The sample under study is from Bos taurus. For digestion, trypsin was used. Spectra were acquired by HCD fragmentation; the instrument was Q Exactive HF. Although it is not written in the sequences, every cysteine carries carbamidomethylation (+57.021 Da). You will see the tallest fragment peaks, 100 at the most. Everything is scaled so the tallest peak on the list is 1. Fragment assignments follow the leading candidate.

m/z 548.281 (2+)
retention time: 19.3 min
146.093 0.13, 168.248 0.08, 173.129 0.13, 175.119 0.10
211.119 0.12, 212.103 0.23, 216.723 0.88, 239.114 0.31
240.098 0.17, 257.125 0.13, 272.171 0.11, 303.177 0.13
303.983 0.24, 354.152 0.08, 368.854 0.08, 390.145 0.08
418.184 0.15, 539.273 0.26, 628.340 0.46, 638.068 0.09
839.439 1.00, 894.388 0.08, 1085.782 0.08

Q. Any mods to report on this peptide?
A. No modification to report.

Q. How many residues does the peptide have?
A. The peptide has 9 residues.

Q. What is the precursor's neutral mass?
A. Using (m/z − 1.00728) × 2, the mass is 1094.547 Da.

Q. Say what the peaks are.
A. 839.439: y7; 628.340: y5; 239.114: b2-H2O; 539.273: precursor-H2O++; 212.103: int(PN); 240.098: b2-NH3; 257.125: b2; 303.177: y2; 175.119: y1

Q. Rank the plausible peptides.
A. QQPNPVEQR (confidence 0.99)

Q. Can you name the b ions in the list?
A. b2.